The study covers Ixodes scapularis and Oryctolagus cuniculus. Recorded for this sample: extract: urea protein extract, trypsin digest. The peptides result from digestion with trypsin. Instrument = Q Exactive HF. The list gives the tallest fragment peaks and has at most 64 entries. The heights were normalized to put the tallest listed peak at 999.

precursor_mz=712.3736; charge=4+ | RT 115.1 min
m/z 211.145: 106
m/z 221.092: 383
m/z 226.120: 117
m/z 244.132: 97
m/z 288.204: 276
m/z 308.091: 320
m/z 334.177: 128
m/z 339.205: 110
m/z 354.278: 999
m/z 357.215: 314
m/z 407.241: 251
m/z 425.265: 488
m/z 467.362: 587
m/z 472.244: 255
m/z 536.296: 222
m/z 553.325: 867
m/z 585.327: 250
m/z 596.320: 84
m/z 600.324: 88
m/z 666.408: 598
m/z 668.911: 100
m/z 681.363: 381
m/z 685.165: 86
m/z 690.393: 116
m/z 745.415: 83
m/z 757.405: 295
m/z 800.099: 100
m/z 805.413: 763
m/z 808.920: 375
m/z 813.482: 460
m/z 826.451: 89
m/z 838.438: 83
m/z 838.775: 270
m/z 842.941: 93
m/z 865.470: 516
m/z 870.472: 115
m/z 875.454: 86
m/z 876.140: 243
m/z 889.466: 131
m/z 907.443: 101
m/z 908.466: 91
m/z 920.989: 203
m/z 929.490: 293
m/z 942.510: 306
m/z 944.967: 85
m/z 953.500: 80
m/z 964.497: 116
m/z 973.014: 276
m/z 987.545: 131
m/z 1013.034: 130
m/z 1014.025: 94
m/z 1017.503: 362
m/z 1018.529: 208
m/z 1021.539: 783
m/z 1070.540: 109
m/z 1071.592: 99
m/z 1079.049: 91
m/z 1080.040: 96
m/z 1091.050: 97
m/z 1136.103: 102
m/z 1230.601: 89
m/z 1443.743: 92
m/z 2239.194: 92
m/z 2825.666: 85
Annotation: b(2) (221.092), DK internal (244.132), y(2) (288.204), b(3) (334.177), LDK internal (357.215), y(6)(2+) (407.241), y(3) (425.265), DKLD internal (472.244), y(4)-17 (536.296), y(4) (553.325), y(9)(2+) (600.324), y(5) (666.408), y(16)(3+) (681.363), b(6) (690.393), y(18)(3+) (757.405), y(19)(3+) (800.099), b(7) (805.413), y(12)(2+) (808.920), y(6) (813.482), y(20)(3+) (838.438), y(13)(2+) (865.470), y(21)(3+) (876.140), y(14)-17(2+) (920.989), y(14)(2+) (929.490), y(7) (942.510), y(15)-17(2+) (964.497), y(15)(2+) (973.014), y(16)-17(2+) (1013.034), b(17)(2+) (1017.503), y(16)(2+) (1021.539), y(17)-17(2+) (1070.540), y(17)(2+) (1079.049), b(18)(2+) (1091.050)
Leading candidate: GYLDKLDPSQINRFEQEFLQHIR [high]
PTMs: none
Molecular formula: C128H196N36O38
Calculated mass: 2845.4511 Da
Mass error: +5.0 ppm
Intensity explained: 66%
Bond coverage: 17 of 22
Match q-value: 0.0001
Protein: ATP synthase subunit alpha (A0A4D5RMY2)
Residues: 531-553
Residues whose order the peaks leave open: G1-Y2, N12-F14, E15-Q16, I22-R23